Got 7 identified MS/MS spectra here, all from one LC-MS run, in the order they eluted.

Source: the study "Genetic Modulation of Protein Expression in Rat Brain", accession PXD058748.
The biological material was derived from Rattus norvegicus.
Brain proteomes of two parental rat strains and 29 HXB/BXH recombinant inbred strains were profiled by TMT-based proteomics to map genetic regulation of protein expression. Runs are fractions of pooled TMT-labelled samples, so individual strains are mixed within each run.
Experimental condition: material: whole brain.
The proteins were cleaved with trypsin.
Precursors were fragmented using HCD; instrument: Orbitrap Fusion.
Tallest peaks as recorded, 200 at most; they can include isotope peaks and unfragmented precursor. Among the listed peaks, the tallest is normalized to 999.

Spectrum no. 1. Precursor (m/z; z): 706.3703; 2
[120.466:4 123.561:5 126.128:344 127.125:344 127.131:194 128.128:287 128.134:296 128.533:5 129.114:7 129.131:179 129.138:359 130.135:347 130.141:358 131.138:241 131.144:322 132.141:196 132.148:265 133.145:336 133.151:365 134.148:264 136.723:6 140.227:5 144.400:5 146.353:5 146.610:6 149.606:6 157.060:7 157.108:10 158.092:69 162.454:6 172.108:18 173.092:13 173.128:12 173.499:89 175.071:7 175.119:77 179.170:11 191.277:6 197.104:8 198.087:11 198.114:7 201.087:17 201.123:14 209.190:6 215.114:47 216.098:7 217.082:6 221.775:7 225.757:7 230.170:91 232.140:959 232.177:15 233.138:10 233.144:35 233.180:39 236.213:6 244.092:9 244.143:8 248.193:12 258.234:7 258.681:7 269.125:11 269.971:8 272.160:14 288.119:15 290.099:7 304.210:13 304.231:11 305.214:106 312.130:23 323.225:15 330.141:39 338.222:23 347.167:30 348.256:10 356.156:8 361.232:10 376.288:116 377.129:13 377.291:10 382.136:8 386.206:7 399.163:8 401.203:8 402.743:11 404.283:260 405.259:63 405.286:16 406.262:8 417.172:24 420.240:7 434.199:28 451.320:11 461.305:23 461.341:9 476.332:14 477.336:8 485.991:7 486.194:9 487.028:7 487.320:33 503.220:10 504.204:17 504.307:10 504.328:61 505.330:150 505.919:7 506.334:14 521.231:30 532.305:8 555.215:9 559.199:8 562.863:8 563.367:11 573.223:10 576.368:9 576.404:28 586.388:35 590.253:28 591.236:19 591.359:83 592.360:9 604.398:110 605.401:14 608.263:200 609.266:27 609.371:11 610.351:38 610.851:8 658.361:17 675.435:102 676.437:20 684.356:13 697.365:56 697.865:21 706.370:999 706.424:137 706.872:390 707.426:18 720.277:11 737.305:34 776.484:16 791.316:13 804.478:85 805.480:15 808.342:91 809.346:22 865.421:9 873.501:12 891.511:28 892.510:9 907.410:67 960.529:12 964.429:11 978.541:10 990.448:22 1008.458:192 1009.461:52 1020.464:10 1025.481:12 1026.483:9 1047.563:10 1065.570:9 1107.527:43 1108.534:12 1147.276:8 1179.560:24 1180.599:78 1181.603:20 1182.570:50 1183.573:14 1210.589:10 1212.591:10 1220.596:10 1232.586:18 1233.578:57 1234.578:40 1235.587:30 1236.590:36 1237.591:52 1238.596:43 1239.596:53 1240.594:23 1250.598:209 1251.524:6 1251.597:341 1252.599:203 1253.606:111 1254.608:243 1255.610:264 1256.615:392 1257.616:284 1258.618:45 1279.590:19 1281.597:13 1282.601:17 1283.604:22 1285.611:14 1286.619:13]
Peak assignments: y1 at 175.119, y2 at 232.140, y3 at 347.167, y4 at 434.199, y5 at 521.231, y6 at 608.263, y7 at 737.305, y8 at 808.342, y9 at 907.410, y10 at 1008.458, b1 at 404.283, b2 at 505.330, b3 at 604.398, b4 at 675.435, b5 at 804.478, b6 at 891.511, b7 at 978.541, b8 at 1065.570, b9 at 1180.599, y1-H2O at 157.108, y1-NH3 at 158.092, y2-NH3 at 215.114, y3-NH3 at 330.141, y4-NH3 at 417.172, y5-H2O at 503.220, y5-NH3 at 504.204, y6-H2O at 590.253, y6-NH3 at 591.236, y7-NH3 at 720.277, y8-NH3 at 791.316, y10-H2O at 990.448, b2-H2O at 487.320, b3-H2O at 586.388, b6-H2O at 873.501, b7-H2O at 960.529, b8-H2O at 1047.563, a1 at 376.288, a3 at 576.404, a5 at 776.484, p-H2O^2 at 697.365, p^2 at 706.370, int(SS-H2O) at 157.060, int(AE-CO) at 173.092, int(TV-CO) at 173.128, int(SS) at 175.071, int(AE) at 201.087, int(TV) at 201.123, int(ES) at 217.082, int(TVA) at 272.160, int(AES) at 288.119, int(SSD) at 290.099, int(SSSD) at 377.129, int(TVAE) at 401.203, Imm-R at 129.114, tag ion at 305.214, reporter at 126.128, reporter at 127.125, reporter at 127.131, reporter at 128.128, reporter at 128.134, reporter at 129.131, reporter at 129.138, reporter at 130.135, reporter at 130.141, reporter at 131.138, reporter at 131.144, reporter at 132.141, reporter at 132.148, reporter at 133.145, reporter at 133.151, reporter at 134.148, y2 M+1 at 233.144, a1 M+1 at 377.291, b1 M+1 at 405.286, b2 M+1 at 506.334, b3 M+1 at 605.401, y6 M+1 at 609.266, b4 M+1 at 676.437, p-H2O^2 M+1 at 697.865, p^2 M+1 at 706.872, b5 M+1 at 805.480, y8 M+1 at 809.346, b6 M+1 at 892.510, y10 M+1 at 1009.461, b9 M+1 at 1181.603
Proposed peptide: (tmtpro)-VTVAESSSDGR (high)
Mods: a TMTpro tag on the N-terminus
Formula: C51[13C]7H99N15[15N]2O23
Intensity explained: 71%
Cleavages seen: 10 of 10

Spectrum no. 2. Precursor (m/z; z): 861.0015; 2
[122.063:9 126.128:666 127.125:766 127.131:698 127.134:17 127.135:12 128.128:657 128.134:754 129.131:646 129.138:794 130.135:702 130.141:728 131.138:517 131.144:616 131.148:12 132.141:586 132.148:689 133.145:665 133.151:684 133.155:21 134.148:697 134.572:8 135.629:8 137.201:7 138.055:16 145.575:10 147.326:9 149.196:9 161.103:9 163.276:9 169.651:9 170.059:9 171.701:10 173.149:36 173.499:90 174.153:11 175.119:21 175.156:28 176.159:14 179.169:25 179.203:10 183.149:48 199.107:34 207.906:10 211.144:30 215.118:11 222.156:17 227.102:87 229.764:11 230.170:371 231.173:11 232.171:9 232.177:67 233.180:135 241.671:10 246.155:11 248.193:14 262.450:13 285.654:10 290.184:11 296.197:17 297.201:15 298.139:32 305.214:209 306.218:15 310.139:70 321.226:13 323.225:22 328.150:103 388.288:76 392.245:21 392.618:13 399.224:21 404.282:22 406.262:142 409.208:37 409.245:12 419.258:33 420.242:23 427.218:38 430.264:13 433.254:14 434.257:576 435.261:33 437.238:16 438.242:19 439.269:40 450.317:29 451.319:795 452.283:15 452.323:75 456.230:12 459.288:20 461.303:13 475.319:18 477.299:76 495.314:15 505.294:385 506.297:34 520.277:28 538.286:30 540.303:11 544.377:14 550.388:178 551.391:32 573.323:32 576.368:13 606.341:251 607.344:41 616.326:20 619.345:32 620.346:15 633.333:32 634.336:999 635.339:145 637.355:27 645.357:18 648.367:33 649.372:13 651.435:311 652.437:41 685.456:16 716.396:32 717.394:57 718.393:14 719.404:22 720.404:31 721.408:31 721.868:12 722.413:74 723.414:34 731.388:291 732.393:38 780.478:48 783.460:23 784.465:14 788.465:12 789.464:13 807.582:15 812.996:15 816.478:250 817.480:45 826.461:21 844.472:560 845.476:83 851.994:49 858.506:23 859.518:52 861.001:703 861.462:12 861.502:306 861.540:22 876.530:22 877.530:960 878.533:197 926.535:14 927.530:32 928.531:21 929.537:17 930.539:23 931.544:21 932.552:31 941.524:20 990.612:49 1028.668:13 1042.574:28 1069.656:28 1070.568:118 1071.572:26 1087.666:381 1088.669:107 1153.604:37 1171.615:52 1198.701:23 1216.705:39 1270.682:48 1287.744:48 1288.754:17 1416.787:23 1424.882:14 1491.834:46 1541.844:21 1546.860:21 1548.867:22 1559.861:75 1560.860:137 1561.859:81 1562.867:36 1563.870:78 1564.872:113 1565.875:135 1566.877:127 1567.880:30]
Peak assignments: y1 at 451.319, y2 at 550.388, y3 at 651.435, y4 at 780.478, y5 at 877.530, y5^2 at 439.269, y6 at 990.612, y7 at 1087.666, y8 at 1216.705, y9 at 1287.744, b1 at 434.257, b2 at 505.294, b3 at 634.336, b4 at 731.388, b5 at 844.472, b6 at 941.524, b7 at 1070.568, b8 at 1171.615, b9 at 1270.682, y5-H2O^2 at 430.264, y7-H2O at 1069.656, y8-H2O at 1198.701, b3-H2O at 616.326, b5-H2O at 826.461, b8-H2O at 1153.604, a1 at 406.262, a2 at 477.299, a3 at 606.341, a5 at 816.478, a7 at 1042.574, p-H2O^2 at 851.994, p^2 at 861.001, int(PL-CO) at 183.149, int(EP-CO) at 199.107, int(PL) at 211.144, int(EP) at 227.102, int(AEP) at 298.139, int(PET-H2O) at 310.139, int(PET) at 328.150, int(PETV) at 427.218, int(EPLP) at 437.238, int(PLPET) at 538.286, int(PLPETV) at 637.355, tag ion at 305.214, reporter at 126.128, reporter at 127.125, reporter at 127.131, reporter at 127.134, reporter at 127.135, reporter at 128.128, reporter at 128.134, reporter at 129.131, reporter at 129.138, reporter at 130.135, reporter at 130.141, reporter at 131.138, reporter at 131.144, reporter at 131.148, reporter at 132.141, reporter at 132.148, reporter at 133.145, reporter at 133.151, reporter at 133.155, reporter at 134.148, tag ion M+1 at 306.218, b1 M+1 at 435.261, y1 M+1 at 452.323, b2 M+1 at 506.297, y2 M+1 at 551.391, a3 M+1 at 607.344, b3 M+1 at 635.339, y3 M+1 at 652.437, b4 M+1 at 732.393, a5 M+1 at 817.480, b5 M+1 at 845.476, p^2 M+1 at 861.502, y5 M+1 at 878.533, b7 M+1 at 1071.572, y7 M+1 at 1088.669, y9 M+1 at 1288.754
Proposed peptide: (tmtpro)-EAEPLPETVK(tmtpro) (high)
Mods: a TMTpro tag on the N-terminus and a TMTpro tag on K10
Formula: C65[13C]14H131N13[15N]4O24
Intensity explained: 85%
Cleavages seen: 9 of 9

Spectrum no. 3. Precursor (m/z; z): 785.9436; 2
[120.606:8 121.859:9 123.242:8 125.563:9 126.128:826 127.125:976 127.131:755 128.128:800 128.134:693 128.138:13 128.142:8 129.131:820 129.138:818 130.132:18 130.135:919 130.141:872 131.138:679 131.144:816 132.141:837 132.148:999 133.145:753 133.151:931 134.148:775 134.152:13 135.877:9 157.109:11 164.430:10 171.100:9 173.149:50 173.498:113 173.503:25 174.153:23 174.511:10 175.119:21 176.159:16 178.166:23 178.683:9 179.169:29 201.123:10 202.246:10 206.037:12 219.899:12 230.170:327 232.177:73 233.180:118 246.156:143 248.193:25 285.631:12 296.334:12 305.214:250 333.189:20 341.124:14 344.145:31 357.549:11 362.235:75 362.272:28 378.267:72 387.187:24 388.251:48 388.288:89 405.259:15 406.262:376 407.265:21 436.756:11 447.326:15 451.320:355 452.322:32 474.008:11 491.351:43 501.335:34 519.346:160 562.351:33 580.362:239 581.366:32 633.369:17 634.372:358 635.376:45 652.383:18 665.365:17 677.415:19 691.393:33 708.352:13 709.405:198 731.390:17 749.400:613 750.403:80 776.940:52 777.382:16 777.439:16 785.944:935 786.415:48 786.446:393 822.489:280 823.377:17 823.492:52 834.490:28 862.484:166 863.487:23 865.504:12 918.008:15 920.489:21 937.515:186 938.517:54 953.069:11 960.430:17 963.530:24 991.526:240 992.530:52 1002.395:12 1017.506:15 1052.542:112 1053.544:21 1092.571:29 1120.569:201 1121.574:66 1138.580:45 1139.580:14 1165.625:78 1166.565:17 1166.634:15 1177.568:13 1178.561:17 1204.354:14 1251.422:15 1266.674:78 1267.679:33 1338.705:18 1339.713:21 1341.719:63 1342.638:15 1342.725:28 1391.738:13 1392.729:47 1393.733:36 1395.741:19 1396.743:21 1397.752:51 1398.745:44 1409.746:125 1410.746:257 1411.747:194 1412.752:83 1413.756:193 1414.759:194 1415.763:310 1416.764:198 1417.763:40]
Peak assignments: y1 at 451.320, y2 at 580.362, y3 at 709.405, y4 at 822.489, y5 at 937.515, y6 at 1052.542, y7 at 1165.625, b1 at 406.262, b2 at 519.346, b3 at 634.372, b4 at 749.400, b5 at 862.484, b6 at 991.526, b7 at 1120.569, y2-H2O at 562.351, y3-H2O at 691.393, y5-NH3 at 920.489, b2-H2O at 501.335, b4-H2O at 731.390, a1 at 378.267, a2 at 491.351, a5 at 834.490, a6 at 963.530, a7 at 1092.571, p-H2O^2 at 776.940, p^2 at 785.944, int(IDD) at 344.145, tag ion at 305.214, reporter at 126.128, reporter at 127.125, reporter at 127.131, reporter at 128.128, reporter at 128.134, reporter at 128.138, reporter at 128.142, reporter at 129.131, reporter at 129.138, reporter at 130.132, reporter at 130.135, reporter at 130.141, reporter at 131.138, reporter at 131.144, reporter at 132.141, reporter at 132.148, reporter at 133.145, reporter at 133.151, reporter at 134.148, reporter at 134.152, b1 M+1 at 407.265, y1 M+1 at 452.322, y2 M+1 at 581.366, b3 M+1 at 635.376, b4 M+1 at 750.403, p-H2O^2 M+1 at 777.439, p^2 M+1 at 786.446, y4 M+1 at 823.492, b5 M+1 at 863.487, y5 M+1 at 938.517, b6 M+1 at 992.530, y6 M+1 at 1053.544, b7 M+1 at 1121.574, y7 M+1 at 1166.634
Proposed peptide: (tmtpro)-TIDDLEEK(tmtpro) (high)
Mods: a TMTpro tag on the N-terminus and a TMTpro tag on K8
Formula: C56[13C]14H117N11[15N]4O24
Intensity explained: 83%
Cleavages seen: 7 of 7

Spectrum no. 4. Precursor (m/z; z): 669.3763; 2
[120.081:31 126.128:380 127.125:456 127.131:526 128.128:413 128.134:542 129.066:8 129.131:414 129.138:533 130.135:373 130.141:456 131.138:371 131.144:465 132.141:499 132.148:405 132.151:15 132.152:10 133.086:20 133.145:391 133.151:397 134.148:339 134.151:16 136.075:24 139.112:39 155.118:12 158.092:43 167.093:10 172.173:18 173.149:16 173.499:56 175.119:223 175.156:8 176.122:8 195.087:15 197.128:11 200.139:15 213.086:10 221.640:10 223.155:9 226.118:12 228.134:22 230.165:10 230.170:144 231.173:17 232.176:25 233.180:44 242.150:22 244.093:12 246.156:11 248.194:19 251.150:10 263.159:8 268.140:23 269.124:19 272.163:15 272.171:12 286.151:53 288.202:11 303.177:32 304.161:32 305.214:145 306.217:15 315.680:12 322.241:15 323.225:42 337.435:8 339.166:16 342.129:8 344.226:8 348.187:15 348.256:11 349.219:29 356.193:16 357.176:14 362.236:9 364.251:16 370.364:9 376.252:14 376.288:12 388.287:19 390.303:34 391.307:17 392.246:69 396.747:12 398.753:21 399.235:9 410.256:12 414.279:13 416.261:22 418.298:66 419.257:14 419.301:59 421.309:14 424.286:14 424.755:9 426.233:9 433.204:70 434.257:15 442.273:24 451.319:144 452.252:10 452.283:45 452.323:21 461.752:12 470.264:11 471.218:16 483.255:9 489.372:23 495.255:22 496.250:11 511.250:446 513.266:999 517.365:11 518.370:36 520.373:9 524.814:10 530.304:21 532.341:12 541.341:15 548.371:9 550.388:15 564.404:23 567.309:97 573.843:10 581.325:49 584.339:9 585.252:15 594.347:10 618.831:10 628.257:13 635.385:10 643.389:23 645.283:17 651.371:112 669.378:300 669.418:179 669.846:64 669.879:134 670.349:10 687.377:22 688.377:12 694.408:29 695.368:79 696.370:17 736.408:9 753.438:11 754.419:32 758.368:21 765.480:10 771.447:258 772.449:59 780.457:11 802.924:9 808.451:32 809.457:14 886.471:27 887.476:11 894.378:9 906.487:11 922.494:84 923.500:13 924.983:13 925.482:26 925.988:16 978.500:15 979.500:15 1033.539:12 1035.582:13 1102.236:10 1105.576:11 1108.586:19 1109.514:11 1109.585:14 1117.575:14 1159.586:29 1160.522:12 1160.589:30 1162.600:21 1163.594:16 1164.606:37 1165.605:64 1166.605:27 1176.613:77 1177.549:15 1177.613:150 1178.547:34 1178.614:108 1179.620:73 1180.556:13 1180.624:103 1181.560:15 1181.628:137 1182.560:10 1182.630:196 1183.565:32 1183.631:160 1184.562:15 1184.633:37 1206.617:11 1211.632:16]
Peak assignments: y1 at 175.119, y2 at 303.177, y3 at 416.261, y4 at 530.304, y5 at 643.389, y6 at 771.447, y7 at 886.471, b1 at 452.283, b2 at 567.309, b3 at 695.368, b4 at 808.451, b5 at 922.494, b6 at 1035.582, y1-NH3 at 158.092, y2-NH3 at 286.151, y3-NH3 at 399.235, y6-NH3 at 754.419, a1 at 424.286, a4 at 780.457, p^2 at 669.378, int(QLN) at 356.193, int(DQL) at 357.176, int(DQLN) at 471.218, Imm-F at 120.081, tag ion at 305.214, reporter at 126.128, reporter at 127.125, reporter at 127.131, reporter at 128.128, reporter at 128.134, reporter at 129.131, reporter at 129.138, reporter at 130.135, reporter at 130.141, reporter at 131.138, reporter at 131.144, reporter at 132.141, reporter at 132.148, reporter at 132.151, reporter at 132.152, reporter at 133.145, reporter at 133.151, reporter at 134.148, reporter at 134.151, y1 M+1 at 176.122, tag ion M+1 at 306.217, p^2 M+1 at 669.879, b3 M+1 at 696.370, y6 M+1 at 772.449, b4 M+1 at 809.457, y7 M+1 at 887.476, b5 M+1 at 923.500
Proposed peptide: (tmtpro)-FDQLNIQR (high)
Mods: a TMTpro tag on the N-terminus
Formula: C53[13C]7H97N15[15N]2O17
Intensity explained: 62%
Cleavages seen: 7 of 7

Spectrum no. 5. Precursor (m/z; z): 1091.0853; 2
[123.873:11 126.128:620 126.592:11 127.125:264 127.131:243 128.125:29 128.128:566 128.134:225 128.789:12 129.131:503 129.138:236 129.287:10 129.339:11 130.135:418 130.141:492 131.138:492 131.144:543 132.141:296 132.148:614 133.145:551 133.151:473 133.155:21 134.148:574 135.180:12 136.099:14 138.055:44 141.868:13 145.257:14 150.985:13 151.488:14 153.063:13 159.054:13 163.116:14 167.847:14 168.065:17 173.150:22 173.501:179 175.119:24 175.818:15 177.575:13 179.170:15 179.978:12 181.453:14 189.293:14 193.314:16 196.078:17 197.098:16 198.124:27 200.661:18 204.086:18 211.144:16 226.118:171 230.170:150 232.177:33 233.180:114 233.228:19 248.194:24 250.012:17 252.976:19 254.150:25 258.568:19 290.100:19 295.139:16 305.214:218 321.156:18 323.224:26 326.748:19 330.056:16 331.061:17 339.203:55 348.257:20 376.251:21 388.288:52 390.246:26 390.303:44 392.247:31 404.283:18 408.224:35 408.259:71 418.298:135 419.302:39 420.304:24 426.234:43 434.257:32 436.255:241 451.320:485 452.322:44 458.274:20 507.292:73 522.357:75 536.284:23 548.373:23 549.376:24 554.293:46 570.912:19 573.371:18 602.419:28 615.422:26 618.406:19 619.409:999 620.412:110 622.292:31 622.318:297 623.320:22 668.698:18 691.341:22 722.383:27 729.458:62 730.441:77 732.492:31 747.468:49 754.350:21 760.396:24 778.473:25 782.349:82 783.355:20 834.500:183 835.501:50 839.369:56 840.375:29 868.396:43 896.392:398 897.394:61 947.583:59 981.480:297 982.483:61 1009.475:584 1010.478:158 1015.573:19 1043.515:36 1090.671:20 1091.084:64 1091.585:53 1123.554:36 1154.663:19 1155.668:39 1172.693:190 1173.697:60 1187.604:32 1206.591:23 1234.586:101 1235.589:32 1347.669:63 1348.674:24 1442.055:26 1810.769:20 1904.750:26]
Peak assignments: y1 at 451.320, y2 at 522.357, y3 at 619.409, y4 at 747.468, y5 at 834.500, y6 at 947.583, y8 at 1172.693, b1 at 436.255, b2 at 507.292, b3 at 622.318, b4 at 782.349, b5 at 839.369, b6 at 896.392, b7 at 1009.475, b9 at 1234.586, b10 at 1347.669, y4-H2O at 729.458, y4-NH3 at 730.441, y8-NH3 at 1155.668, a1 at 408.259, a4 at 754.350, a6 at 868.396, a7 at 981.480, a9 at 1206.591, p^2 at 1091.084, int(PQ-CO) at 198.124, int(LP) at 211.144, int(PQ) at 226.118, int(LPQ) at 339.203, int(PQIS) at 426.234, int(PQISQ) at 554.293, tag ion at 305.214, reporter at 126.128, reporter at 127.125, reporter at 127.131, reporter at 128.125, reporter at 128.128, reporter at 128.134, reporter at 129.131, reporter at 129.138, reporter at 130.135, reporter at 130.141, reporter at 131.138, reporter at 131.144, reporter at 132.141, reporter at 132.148, reporter at 133.145, reporter at 133.151, reporter at 133.155, reporter at 134.148, y1 M+1 at 452.322, y3 M+1 at 620.412, b3 M+1 at 623.320, b4 M+1 at 783.355, y5 M+1 at 835.501, b5 M+1 at 840.375, b6 M+1 at 897.394, a7 M+1 at 982.483, b7 M+1 at 1010.478, p^2 M+1 at 1091.585, y8 M+1 at 1173.697, b9 M+1 at 1235.589, b10 M+1 at 1348.674
Proposed peptide: (tmtpro)-MADC(cam)GGLPQISQPAK(tmtpro) (high)
Mods: a TMTpro tag on the N-terminus, carbamidomethylation on C4 and a TMTpro tag on K15
Formula: C81[13C]14H159N21[15N]4O28S2
Intensity explained: 85%
Cleavages seen: 13 of 14

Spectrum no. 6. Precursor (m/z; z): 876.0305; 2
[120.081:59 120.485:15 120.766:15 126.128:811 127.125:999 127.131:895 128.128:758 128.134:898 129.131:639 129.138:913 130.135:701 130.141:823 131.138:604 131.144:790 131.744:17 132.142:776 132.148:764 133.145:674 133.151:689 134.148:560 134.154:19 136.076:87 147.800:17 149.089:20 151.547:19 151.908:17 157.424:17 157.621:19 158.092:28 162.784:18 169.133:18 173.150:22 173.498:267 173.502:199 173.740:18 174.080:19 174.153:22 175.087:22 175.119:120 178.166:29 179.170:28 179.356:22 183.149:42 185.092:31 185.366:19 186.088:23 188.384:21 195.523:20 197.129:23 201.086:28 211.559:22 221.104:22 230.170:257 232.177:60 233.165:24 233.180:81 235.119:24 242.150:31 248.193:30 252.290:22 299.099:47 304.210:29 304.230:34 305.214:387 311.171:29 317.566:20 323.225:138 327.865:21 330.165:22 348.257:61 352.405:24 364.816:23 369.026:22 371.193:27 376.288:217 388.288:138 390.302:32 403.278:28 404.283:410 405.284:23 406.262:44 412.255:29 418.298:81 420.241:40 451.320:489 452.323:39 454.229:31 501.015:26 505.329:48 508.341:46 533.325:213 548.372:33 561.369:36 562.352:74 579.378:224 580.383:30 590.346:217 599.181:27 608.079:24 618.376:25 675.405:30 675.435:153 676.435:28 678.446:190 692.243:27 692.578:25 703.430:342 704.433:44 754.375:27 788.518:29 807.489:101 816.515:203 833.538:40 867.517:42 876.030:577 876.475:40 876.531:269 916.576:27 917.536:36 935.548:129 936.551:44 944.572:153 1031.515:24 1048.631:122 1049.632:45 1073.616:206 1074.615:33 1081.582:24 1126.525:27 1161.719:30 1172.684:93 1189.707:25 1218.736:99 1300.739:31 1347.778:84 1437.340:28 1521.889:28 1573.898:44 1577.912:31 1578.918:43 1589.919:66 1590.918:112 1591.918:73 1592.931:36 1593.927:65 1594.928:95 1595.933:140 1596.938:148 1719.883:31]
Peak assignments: y1 at 451.320, y2 at 579.378, y3 at 678.446, y4 at 807.489, y5 at 935.548, y6 at 1048.631, y7 at 1161.719, y8 at 1218.736, y9 at 1347.778, b1 at 404.283, b2 at 533.325, b3 at 590.346, b4 at 703.430, b5 at 816.515, b6 at 944.572, b7 at 1073.616, b8 at 1172.684, b9 at 1300.739, y2-H2O at 561.369, y5-H2O at 917.536, a1 at 376.288, a2 at 505.329, a3 at 562.352, a4 at 675.435, a5 at 788.518, a6 at 916.576, p-NH3^2 at 867.517, p^2 at 876.030, int(LQ) at 242.150, int(LQE) at 371.193, int(GILQ) at 412.255, tag ion at 305.214, reporter at 126.128, reporter at 127.125, reporter at 127.131, reporter at 128.128, reporter at 128.134, reporter at 129.131, reporter at 129.138, reporter at 130.135, reporter at 130.141, reporter at 131.138, reporter at 131.144, reporter at 132.142, reporter at 132.148, reporter at 133.145, reporter at 133.151, reporter at 134.148, reporter at 134.154, b1 M+1 at 405.284, y1 M+1 at 452.323, y2 M+1 at 580.383, a4 M+1 at 676.435, b4 M+1 at 704.433, p^2 M+1 at 876.531, y5 M+1 at 936.551, y6 M+1 at 1049.632, b7 M+1 at 1074.615
Proposed peptide: (tmtpro)-VEGILQEVQK(tmtpro) (high)
Mods: a TMTpro tag on the N-terminus and a TMTpro tag on K10
Formula: C66[13C]14H137N15[15N]4O23
Intensity explained: 81%
Cleavages seen: 9 of 9

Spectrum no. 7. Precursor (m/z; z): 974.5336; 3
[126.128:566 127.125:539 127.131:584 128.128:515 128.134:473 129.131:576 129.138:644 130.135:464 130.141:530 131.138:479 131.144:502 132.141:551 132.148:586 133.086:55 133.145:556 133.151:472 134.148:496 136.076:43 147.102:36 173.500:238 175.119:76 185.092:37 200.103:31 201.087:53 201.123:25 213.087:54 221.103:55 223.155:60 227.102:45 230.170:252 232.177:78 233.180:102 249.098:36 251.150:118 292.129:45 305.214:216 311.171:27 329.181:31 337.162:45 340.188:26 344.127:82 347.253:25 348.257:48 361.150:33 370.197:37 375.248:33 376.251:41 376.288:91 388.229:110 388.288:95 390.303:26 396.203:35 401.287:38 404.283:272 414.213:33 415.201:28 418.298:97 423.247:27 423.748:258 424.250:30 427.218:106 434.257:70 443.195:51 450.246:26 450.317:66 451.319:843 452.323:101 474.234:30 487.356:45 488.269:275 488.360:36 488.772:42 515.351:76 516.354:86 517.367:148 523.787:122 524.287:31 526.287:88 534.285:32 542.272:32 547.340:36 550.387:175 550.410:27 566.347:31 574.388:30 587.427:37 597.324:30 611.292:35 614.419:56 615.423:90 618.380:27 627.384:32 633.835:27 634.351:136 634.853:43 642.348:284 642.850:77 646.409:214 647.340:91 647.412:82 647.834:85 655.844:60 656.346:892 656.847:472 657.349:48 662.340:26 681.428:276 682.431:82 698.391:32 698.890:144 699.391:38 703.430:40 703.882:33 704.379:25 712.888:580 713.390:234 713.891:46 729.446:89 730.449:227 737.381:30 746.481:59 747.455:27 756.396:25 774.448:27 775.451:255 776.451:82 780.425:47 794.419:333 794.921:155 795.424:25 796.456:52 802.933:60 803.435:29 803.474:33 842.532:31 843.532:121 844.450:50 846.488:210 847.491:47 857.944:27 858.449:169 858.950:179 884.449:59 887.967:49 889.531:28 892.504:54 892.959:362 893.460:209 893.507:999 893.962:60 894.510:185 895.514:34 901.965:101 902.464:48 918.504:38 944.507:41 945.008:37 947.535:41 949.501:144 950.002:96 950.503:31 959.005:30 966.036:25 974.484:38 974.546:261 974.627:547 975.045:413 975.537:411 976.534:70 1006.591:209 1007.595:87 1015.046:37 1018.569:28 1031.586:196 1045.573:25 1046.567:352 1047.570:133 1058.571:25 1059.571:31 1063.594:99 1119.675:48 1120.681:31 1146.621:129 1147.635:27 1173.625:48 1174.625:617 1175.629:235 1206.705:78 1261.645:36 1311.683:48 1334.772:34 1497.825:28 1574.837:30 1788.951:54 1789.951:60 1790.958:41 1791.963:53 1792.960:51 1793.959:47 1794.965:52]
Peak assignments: y1 at 451.319, y2 at 550.387, y3 at 681.428, y4 at 796.456, y5 at 893.507, y6 at 1006.591, y7 at 1119.675, y8 at 1206.705, y9 at 1334.772, y10 at 1497.825, b1 at 404.283, b2 at 517.367, b3 at 646.409, b4 at 775.451, b5 at 846.488, b7 at 1046.567, b8 at 1174.625, b9 at 1311.683, b9^2 at 656.346, b10^2 at 712.888, b11^2 at 794.419, b12^2 at 858.449, b13^2 at 901.965, b15^2 at 1015.046, b9-H2O^2 at 647.340, b9-NH3^2 at 647.834, b10-H2O^2 at 703.882, b13-H2O^2 at 892.959, b14-H2O^2 at 949.501, a1 at 376.288, a4 at 747.455, a7 at 1018.569, int(PD-CO) at 185.092, int(AQ) at 200.103, int(EA) at 201.087, int(SI) at 201.123, int(PD) at 213.087, int(HL-CO) at 223.155, int(HL) at 251.150, int(YQ) at 292.129, int(QSI-H2O) at 311.171, int(QSI) at 329.181, int(AQH) at 337.162, int(PDM) at 344.127, int(HLY) at 414.213, int(PDMV) at 443.195, int(AQHL) at 450.246, int(QHLY) at 542.272, Imm-Y at 136.076, tag ion at 305.214, reporter at 126.128, reporter at 127.125, reporter at 127.131, reporter at 128.128, reporter at 128.134, reporter at 129.131, reporter at 129.138, reporter at 130.135, reporter at 130.141, reporter at 131.138, reporter at 131.144, reporter at 132.141, reporter at 132.148, reporter at 133.145, reporter at 133.151, reporter at 134.148, y1 M+1 at 452.323, b3 M+1 at 647.412, b9^2 M+1 at 656.847, b9^2 M+2 at 657.349, y3 M+1 at 682.431, b10-H2O^2 M+1 at 704.379, b10^2 M+1 at 713.390, b10^2 M+2 at 713.891, b4 M+1 at 776.451, b11^2 M+1 at 794.921, b11^2 M+2 at 795.424, b5 M+1 at 847.491, b12^2 M+1 at 858.950, b13-H2O^2 M+1 at 893.460, b13-H2O^2 M+2 at 893.962, y5 M+1 at 894.510, y5 M+2 at 895.514, b13^2 M+1 at 902.464, b14-H2O^2 M+1 at 950.002, b14-H2O^2 M+2 at 950.503, y6 M+1 at 1007.595, b7 M+1 at 1047.570, y7 M+1 at 1120.681, b8 M+1 at 1175.629
Proposed peptide: (tmtpro)-VLEEAEAQHLYQSILPDMVK(tmtpro) (high)
Mods: a TMTpro tag on the N-terminus and a TMTpro tag on K20
Formula: C119[13C]14H215N27[15N]4O39S
Intensity explained: 70%
Cleavages seen: 18 of 19